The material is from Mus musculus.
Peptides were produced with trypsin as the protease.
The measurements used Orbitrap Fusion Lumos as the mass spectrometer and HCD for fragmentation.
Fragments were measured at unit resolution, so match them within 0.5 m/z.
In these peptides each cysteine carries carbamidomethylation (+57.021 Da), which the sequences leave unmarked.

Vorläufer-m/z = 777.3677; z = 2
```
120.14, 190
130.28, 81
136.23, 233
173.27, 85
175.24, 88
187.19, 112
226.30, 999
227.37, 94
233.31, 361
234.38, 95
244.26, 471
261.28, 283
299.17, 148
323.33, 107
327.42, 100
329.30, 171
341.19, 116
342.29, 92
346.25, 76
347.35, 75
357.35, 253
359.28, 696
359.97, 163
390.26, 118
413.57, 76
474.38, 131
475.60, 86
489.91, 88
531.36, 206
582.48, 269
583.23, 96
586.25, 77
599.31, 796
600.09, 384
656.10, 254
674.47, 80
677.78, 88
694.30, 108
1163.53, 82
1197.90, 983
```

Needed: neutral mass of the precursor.
Evaluating 2 × (m/z − 1.00728) gives 1552.721 Da.

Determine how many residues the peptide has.
14 residues long.

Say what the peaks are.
[(136.23, "Y immonium"), (175.24, "y1"), (226.30, "b3-18"), (244.26, "b3"), (329.30, "a4"), (357.35, "b4"), (359.28, "y3"), (474.38, "y4"), (531.36, "y5"), (582.48, "b6"), (599.31, "y10^2"), (656.10, "y11^2"), (694.30, "y6")]

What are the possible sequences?
#1 GSVLPQDYYGDPSR - 0.99

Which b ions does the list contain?
b3, b4 and b6.

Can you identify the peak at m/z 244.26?
m/z 244.26 corresponds to b3, i.e. the first 3 residues (GSV), charge 1+.

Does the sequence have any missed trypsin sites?
Missed cleavages: none.